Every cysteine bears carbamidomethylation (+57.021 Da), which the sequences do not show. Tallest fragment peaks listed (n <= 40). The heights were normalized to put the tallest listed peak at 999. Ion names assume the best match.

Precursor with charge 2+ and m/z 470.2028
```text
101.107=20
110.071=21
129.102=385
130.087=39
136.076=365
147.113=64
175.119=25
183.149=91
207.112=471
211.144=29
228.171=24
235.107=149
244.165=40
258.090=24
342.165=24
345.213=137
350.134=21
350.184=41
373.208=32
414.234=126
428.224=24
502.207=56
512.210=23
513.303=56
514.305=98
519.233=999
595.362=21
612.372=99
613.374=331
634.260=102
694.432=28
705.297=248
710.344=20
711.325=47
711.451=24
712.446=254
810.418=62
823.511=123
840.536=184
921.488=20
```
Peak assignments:
y1 +R 175.119
y4 +PCS 519.233
y5 +D 634.260
y6 +A 705.297
b2 +AY 235.107
y4-NH3 502.207
a2 207.112
int PC 258.090
int YAD 350.134
imm(Y) 136.076
Best match: AYADPCSR, probability 99%
Molecular formula: C38H58N12O14S | Share of listed intensity explained: 50% | Cleavages seen: 4 of 7 | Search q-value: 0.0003 | Precursor neutral mass: 938.391 Da

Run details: Protease used: trypsin. Spectra from Orbitrap Fusion Lumos.